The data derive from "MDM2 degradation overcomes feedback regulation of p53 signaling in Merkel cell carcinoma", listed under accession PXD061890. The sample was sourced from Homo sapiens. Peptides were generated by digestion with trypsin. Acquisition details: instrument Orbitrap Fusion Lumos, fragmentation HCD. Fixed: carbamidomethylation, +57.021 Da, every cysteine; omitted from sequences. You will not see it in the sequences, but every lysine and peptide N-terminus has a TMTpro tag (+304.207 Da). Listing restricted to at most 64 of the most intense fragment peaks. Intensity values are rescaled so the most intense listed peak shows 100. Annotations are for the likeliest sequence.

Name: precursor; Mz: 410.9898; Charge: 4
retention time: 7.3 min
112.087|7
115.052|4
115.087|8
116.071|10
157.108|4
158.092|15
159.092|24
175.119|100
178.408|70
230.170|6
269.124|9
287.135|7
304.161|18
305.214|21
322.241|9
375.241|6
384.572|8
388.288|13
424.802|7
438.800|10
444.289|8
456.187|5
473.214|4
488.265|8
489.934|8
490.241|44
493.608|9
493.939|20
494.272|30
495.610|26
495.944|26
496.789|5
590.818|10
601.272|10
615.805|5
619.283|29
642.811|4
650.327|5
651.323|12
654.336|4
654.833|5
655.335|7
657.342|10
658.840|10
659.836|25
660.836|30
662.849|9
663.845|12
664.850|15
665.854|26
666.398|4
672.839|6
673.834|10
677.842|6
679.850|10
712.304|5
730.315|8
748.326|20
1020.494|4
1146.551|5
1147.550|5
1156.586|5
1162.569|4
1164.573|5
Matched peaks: y1 +R at 175.12; y2 +E at 304.16; y3 +W at 490.24; y4 +E at 619.28; y5 +E at 748.33; y6++ +K at 590.82; b4+++ at 384.57; y1-H2O at 157.11; y1-NH3 at 158.09; y2-NH3 at 287.14; y3-NH3 at 473.21; y4-H2O at 601.27; y5-H2O at 730.32; b2-NH3++ at 438.80; Imm-R-NH3 at 112.09; Imm-W at 159.09; cleaved tag at 305.21
Candidates, best first: {"RKEEWER": "99%"}
PTMs: only the fixed ones
Formula: C60[13C]14H119N17[15N]4O20
Theoretical neutral mass: 1639.9291 Da
Bonds covered: 6 of 6
Observed mass: 1639.930 Da
Residues whose order the peaks leave open: none